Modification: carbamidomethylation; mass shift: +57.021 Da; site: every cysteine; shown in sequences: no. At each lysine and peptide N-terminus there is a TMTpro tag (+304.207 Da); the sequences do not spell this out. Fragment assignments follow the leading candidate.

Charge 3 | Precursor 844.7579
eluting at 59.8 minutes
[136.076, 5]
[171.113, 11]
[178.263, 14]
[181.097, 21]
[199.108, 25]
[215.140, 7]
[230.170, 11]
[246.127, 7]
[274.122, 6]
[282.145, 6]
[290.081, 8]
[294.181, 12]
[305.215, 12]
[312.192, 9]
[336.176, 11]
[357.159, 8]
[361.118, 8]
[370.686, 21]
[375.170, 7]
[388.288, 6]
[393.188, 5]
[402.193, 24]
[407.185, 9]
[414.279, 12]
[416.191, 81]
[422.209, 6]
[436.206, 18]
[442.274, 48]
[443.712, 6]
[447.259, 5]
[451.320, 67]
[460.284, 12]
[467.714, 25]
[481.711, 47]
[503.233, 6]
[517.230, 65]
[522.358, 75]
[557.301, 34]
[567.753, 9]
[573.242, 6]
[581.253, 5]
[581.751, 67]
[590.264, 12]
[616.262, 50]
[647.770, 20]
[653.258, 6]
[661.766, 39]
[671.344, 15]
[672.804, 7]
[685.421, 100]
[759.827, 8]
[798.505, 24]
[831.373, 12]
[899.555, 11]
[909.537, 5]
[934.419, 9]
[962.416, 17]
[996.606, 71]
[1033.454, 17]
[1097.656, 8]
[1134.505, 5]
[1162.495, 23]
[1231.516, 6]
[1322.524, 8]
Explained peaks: {"imm. Y": 136.076, "int TP-CO": 171.113, "int TP-H2O": 181.097, "int TP": 199.108, "int LT": 215.140, "int CL-CO": 246.127, "int CL": 274.122, "int EC": 290.081, "int LTP-H2O": 294.181, "cleaved tag": 305.215, "int LTP": 312.192, "b3++": 336.176, "int CLT-H2O": 357.159, "int AEC": 361.118, "int CLT": 375.170, "b4-H2O++": 407.185, "a1": 414.279, "b4++": 416.191, "b1": 442.274, "y1": 451.320, "b5++": 481.711, "b6++": 517.230, "y2": 522.358, "b2": 557.301, "b7-NH3++": 573.242, "b7++": 581.751, "b8-NH3++": 653.258, "b8++": 661.766, "b3": 671.344, "y3": 685.421, "b10-H2O++": 759.827, "y4": 798.505, "b4": 831.373, "y5": 899.555, "a5": 934.419, "b5": 962.416, "y6": 996.606, "b6": 1033.454, "y7": 1097.656, "a7": 1134.505, "b7": 1162.495, "b8": 1322.524}
Candidate: HN[Deamidated]NCMAECLTPTIYAK - 0.95
Modifications: deamidation on N2
Monoisotopic mass: 2531.2468 Da
Precursor error: +2.0 ppm
Intensity explained: 79%
Bonds covered: 15 of 15
Protein match: Creatine kinase S-type, mitochondrial (Ckmt2, Q6P8J7)
Species: Mus musculus
Residues whose order the peaks leave open: none

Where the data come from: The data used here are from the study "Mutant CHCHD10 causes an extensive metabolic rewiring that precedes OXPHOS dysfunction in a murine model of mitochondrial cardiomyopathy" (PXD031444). The sample analysed here came from Mus musculus. Sample conditions: material: heart. The proteins underwent trypsin digestion. Fragmentation by HCD; spectra measured on Orbitrap Fusion Lumos.